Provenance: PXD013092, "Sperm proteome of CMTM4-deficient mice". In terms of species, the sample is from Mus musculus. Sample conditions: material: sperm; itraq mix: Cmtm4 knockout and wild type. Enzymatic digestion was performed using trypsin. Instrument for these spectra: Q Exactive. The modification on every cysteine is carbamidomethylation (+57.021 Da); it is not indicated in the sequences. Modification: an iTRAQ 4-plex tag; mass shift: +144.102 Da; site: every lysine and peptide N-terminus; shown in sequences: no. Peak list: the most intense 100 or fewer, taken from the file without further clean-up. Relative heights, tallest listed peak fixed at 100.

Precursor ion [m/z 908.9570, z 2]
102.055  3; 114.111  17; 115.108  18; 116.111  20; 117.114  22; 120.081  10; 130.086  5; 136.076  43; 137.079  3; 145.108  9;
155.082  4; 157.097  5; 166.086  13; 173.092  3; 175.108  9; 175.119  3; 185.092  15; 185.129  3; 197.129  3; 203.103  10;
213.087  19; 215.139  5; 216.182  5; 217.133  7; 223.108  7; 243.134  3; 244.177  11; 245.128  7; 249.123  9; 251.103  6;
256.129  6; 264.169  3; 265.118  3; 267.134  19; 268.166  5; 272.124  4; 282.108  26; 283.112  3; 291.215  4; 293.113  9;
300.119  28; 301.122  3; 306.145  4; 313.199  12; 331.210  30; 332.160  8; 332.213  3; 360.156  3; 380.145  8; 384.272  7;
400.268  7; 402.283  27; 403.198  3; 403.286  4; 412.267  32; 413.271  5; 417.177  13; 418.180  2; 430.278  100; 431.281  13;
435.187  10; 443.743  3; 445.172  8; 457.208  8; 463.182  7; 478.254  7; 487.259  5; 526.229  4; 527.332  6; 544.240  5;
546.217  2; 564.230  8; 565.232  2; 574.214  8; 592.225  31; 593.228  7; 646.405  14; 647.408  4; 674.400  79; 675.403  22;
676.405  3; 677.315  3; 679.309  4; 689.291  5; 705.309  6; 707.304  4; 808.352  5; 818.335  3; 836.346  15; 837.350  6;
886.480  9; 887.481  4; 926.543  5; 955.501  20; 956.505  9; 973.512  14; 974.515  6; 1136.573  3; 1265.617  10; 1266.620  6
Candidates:
1. VSVPFPDSYEIATTF (confident)
Molecular formula: C83[13C]3H125N16[15N]O26; Mass error: -3.2 ppm; Share of listed intensity explained: 83%; Backbone bonds with an ion: 11 of 14; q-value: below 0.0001; Source protein: Adipocyte-related X-chromosome expressed sequence 1 (Arxes1, C0HK79); Species: Mus musculus
Peak annotations: y1 (166.086); y2 (267.134); b1 (244.177); b2 (331.210); b3 (430.278); b4 (527.332); b5 (674.400); b7 (886.480); b8 (973.512); b9 (1136.573); b10 (1265.617); y2-18 (249.123); b2-18 (313.199); b3-18 (412.267); b8-18 (955.501); a1 (216.182); a3 (402.283); a5 (646.405); internal-AT-18 (155.082); internal-AT (173.092); internal-TT-28 (175.108); internal-PD-28 (185.092); internal-IA (185.129); internal-VP (197.129); internal-TT (203.103); internal-PD (213.087); internal-EI-28 (215.139); internal-PF-28 (217.133); internal-SY-28 (223.108); internal-EI (243.134); internal-PF (245.128); internal-SY (251.103); internal-YE-28 (265.118); internal-PDS-18 (282.108); internal-YE (293.113); internal-PDS (300.119); internal-FPD (360.156); internal-SYE (380.145); internal-PFPD (457.208); internal-PDSY (463.182); internal-PFPDS (544.240); internal-PDSYE (592.225); internal-PDSYEI (705.309); internal-PFPDSY (707.304); E immonium (102.055); F immonium (120.081); Y immonium (136.076); tag ion (145.108); reporter (114.111); reporter (115.108); reporter (116.111); reporter (117.114); Y immonium 13C (137.079); internal-PDS-18 13C (283.112); internal-PDS 13C (301.122); b2 13C (332.213); a3 13C (403.286); b3-18 13C (413.271); b3 13C (431.281); internal-PDSYE 13C (593.228); a5 13C (647.408); b5 13C (675.403); b5 13C2 (676.405); b7 13C (887.481); b8-18 13C (956.505); b8 13C (974.515); b10 13C (1266.620)